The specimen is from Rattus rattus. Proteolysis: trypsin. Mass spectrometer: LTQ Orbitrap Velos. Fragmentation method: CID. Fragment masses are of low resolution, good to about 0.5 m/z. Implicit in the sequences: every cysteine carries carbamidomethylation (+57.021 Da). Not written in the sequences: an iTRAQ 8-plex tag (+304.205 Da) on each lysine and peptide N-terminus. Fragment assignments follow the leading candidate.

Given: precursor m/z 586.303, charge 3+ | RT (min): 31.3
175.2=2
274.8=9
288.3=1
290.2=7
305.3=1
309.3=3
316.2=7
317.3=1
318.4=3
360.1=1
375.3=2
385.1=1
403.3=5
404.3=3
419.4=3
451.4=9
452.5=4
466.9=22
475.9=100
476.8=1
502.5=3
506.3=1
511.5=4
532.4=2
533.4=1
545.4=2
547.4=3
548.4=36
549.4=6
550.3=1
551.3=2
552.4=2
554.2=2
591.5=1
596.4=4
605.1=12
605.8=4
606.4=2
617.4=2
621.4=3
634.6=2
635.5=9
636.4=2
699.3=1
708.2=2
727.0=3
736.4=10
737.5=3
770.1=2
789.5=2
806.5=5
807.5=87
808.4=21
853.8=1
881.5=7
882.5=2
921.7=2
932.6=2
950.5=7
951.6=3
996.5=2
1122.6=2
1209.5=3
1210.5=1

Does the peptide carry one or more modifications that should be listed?
Yes. Modification entry: dioxidation on W7.

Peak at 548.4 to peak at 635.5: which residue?
The two peaks differ by 87.1; this matches serine (S), residue mass 87.0.

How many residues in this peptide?
10 residues long.

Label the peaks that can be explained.
475.9 y5 2+; 807.5 b5; 548.4 y2; 466.9 y5-H2O 2+; 808.4 b5 M+1; 605.1 b8 2+; 736.4 b4; 451.4 y1; 274.8 y2 2+; 635.5 y3; 950.5 y5; 549.4 y2 M+1; 596.4 b8-H2O 2+; 511.5 y6 2+; 318.4 y3 2+; 419.4 b1; 1209.5 b8; 951.6 y5 M+1; 621.4 b3; 502.5 y6-H2O 2+; 737.5 b4 M+1; 789.5 b5-H2O; 1122.6 b7; 636.4 y3 M+1; 1210.5 b8 M+1

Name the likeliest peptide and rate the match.
NSDDAPW(diox)SPK (confidence 0.90)